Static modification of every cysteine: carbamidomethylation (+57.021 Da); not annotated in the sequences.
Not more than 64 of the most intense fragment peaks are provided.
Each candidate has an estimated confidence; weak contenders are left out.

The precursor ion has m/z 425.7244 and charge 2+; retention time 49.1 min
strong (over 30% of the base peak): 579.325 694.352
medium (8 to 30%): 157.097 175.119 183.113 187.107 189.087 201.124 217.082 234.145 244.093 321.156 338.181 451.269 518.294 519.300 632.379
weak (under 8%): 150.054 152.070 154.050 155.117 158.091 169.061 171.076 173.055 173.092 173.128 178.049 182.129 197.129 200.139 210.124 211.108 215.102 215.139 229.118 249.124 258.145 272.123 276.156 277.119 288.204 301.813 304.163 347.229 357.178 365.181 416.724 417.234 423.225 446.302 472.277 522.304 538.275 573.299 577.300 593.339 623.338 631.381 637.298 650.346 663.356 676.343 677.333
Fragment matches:
175.119	y1
338.181	y2
451.269	y3
522.304	y4
579.325	y5
694.352	y6
157.097	b2
272.123	b3
158.091	y1-NH3
321.156	y2-NH3
173.055	internal-DG
187.107	internal-VD-CO
215.102	internal-VD
244.093	internal-DGA
357.178	internal-DGAL
Candidate: GVDGALYR
Confidence in the match: 0.99
Mods: none
Calculated monoisotopic mass: 849.4345 Da
Mass error: -0.3 ppm
Backbone bonds with an ion: 6 of 7
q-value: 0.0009
Source protein: 3-isopropylmalate dehydratase large subunit (leuC, O67078)
Position in protein: 186-193
Organism: Aquifex aeolicus
Stretches of unproven order: G1-V2

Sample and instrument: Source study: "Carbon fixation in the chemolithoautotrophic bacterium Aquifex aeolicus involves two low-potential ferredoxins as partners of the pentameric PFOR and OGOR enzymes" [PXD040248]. Sample organism: Aquifex aeolicus. Sample conditions: strain: VF5; material: cells; medium: SME mineral medium with thiosulfate under H2/CO2; time: late exponential phase; extract: total protein extract (5% SDS), S-Trap digestion. The peptides result from digestion with trypsin. Spectra from Q Exactive, fragmentation method HCD.